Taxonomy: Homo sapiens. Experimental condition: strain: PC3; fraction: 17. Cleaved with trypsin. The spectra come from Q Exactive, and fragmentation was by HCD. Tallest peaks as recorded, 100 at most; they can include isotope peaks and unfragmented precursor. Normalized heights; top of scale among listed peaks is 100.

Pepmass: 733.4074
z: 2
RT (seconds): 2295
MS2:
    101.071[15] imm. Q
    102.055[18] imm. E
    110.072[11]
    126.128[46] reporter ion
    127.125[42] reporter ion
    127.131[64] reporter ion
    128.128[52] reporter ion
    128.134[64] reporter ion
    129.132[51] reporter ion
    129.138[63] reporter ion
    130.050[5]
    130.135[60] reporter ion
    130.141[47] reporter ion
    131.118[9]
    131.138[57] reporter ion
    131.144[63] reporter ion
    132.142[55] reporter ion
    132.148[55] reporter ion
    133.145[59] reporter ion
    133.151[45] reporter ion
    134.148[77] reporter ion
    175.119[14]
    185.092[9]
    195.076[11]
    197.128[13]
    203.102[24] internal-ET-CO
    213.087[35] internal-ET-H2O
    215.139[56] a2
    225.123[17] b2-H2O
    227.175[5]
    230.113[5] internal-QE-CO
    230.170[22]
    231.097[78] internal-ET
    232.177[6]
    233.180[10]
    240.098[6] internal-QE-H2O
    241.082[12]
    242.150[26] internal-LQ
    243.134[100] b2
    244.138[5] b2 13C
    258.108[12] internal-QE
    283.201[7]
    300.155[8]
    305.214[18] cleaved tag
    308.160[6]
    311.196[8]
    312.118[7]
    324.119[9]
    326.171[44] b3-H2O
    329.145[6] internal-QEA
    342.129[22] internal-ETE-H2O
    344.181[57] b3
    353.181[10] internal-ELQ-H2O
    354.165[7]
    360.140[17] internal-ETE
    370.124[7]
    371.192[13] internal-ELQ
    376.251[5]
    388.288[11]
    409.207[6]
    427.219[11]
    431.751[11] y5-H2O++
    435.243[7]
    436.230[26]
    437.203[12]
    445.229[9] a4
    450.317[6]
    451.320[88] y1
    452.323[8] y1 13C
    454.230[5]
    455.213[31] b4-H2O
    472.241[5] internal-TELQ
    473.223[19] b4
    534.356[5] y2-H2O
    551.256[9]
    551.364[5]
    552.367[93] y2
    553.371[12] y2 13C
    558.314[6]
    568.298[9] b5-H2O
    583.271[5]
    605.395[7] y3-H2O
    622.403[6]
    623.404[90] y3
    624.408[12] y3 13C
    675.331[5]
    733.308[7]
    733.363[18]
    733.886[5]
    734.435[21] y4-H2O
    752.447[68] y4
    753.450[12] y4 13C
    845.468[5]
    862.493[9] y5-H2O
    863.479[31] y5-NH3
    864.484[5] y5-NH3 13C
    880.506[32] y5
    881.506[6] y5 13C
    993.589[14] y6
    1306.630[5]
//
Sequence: LETELQEATK[+304.2071] (99%)
Formula: C57[13C]7H109N13[15N]2O23; Theoretical neutral mass: 1464.7996 Da; Matched intensity: 86%; Bond coverage: 8 of 9; From protein: N-myc-interactor (NMI, Q13287); Residues: 47-56; Species: Homo sapiens